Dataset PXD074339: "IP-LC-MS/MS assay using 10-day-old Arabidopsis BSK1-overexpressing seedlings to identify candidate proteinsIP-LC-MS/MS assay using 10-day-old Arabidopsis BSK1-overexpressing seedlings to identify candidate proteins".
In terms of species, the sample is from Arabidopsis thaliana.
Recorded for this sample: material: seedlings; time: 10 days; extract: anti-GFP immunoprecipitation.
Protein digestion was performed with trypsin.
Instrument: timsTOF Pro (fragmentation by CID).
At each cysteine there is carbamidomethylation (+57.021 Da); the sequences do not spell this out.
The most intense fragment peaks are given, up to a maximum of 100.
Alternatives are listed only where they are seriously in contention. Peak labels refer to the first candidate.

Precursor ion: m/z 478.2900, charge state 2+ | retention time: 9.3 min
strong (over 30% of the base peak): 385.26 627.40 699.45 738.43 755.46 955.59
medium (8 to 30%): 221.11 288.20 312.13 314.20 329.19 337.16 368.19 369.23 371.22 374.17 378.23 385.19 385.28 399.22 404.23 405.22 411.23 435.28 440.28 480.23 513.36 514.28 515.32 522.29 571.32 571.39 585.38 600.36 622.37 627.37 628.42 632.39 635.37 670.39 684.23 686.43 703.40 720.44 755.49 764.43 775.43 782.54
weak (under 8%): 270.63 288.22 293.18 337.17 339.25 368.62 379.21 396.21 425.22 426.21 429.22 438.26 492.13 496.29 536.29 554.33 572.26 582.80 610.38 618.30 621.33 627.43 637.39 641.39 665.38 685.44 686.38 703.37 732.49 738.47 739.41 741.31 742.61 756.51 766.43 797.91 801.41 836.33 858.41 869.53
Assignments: [(288.20, "y2 +LR"), (385.26, "y3 +P"), (513.36, "y4 +K"), (627.40, "y5 +N"), (314.20, "y5++"), (755.46, "y6 +Q"), (378.23, "y6++"), (329.19, "b3 +SLQ"), (571.32, "b5 +NK"), (610.38, "y5-NH3"), (738.43, "y6-NH3"), (425.22, "b4-H2O"), (764.43, "b7-NH3")]
Interpretation: SLQNKPLR
Reliability: 98%
Formula: C41H74N14O12 | Theoretical neutral mass: 954.5611 Da | Precursor error: +4.6 ppm | Intensity explained: 31% | Bond coverage: 5 of 7 | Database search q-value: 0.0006 | Stretches of unproven order: S1-L2, L7-R8